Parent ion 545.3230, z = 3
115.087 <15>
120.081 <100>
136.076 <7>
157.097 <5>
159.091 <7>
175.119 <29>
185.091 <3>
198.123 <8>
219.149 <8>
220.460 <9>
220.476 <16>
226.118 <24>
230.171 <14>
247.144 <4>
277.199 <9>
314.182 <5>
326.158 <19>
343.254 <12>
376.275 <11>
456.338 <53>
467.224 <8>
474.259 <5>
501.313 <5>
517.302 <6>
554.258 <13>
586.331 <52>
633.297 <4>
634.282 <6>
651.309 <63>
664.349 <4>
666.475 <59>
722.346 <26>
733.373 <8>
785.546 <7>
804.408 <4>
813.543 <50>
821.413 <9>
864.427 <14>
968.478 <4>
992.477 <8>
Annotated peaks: 175.119 (y1 +R), 467.224 (y3 +YE), 554.258 (y4 +S), 651.309 (y5 +P), 326.158 (y5^2), 722.346 (y6 +A), 821.413 (y7 +V), 968.478 (y8 +F), 343.254 (b1 +(tmt)-L), 456.338 (b2 +I), 666.475 (b4 +PL), 813.543 (b5 +F), 633.297 (y5-H2O), 634.282 (y5-NH3), 785.546 (a5), 157.097 (internal PS-CO), 185.091 (internal PS), 219.149 (internal FV-CO), 247.144 (internal FV), 120.081 (imm(F)), 136.076 (imm(Y)), 230.171 (tag ion)
Call: (tmt)-LIPLFVAPSYER
Estimated probability: 99%
Other contenders: none in contention
Molecular formula: C76[13C]4H125N16[15N]O19
Monoisotopic mass: 1632.9442 Da
Error: +1.8 ppm
Explained intensity: 71%
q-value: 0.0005
Protein: Universal stress protein (DQK91_14310, A0A6P1ZG32)
Species: Oceanidesulfovibrio marinus
Precursor neutral mass: 1632.947 Da

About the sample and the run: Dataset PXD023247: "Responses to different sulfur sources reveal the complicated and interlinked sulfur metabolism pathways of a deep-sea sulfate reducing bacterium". The specimen is from Oceanidesulfovibrio marinus. Recorded for this sample: run type: fraction series; strain: CS1; material: cells. Proteolysis: trypsin. These are HCD spectra acquired on Q Exactive Plus.